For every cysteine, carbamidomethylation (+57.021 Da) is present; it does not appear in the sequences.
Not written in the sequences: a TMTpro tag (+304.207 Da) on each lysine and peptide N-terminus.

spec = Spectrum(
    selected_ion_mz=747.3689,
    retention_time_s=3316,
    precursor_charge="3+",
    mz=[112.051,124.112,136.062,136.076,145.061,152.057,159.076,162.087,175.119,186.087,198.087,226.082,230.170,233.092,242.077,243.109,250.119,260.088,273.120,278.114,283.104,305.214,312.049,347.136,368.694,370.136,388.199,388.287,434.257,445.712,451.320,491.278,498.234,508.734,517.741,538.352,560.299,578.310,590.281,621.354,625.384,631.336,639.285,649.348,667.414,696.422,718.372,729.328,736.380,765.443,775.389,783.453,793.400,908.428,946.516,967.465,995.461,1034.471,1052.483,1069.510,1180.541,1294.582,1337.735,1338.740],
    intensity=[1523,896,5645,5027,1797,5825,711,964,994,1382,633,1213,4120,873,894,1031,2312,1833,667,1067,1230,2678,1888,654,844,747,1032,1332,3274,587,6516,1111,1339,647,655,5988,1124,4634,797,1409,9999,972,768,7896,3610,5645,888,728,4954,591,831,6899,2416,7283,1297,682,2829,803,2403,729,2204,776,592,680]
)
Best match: EGSASGDSGQNYSASSK
Certainty: 99%
PTMs: only the fixed ones; Molecular formula: C79[13C]14H148N22[15N]4O37; Calculated mass: 2239.0850 Da; Error: -0.0 ppm; Share of listed intensity explained: 71%; Protein: Intraflagellar transport protein 88 homolog (IFT88, Q13099); Organism: Homo sapiens; Order taken from the database: none
Fragment annotation:
- 451.320: y1
- 538.352: y2
- 625.384: y3
- 696.422: y4
- 783.453: y5
- 946.516: y6
- 434.257: b1
- 491.278: b2
- 578.310: b3
- 649.348: b4
- 736.380: b5
- 793.400: b6
- 908.428: b7
- 995.461: b8
- 1052.483: b9
- 1180.541: b10
- 1294.582: b11
- 765.443: y5-18
- 560.299: b3-18
- 631.336: b4-18
- 718.372: b5-18
- 775.389: b6-18
- 1034.471: b9-18
- 621.354: a4
- 967.465: a8
- 145.061: GS internal
- 159.076: SA internal
- 186.087: GQ internal
- 242.077: SGD-18 internal
- 243.109: QN internal
- 250.119: NY-28 internal
- 260.088: SGD internal
- 273.120: SGQ internal
- 278.114: NY internal
- 136.076: Y immonium
- 305.214: tag ion

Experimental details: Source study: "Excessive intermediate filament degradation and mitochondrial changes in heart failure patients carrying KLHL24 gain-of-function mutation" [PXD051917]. Species sampled: Homo sapiens. Proteins were proteolysed with trypsin. The instrument was Orbitrap Exploris 480, and the fragmentation method was HCD.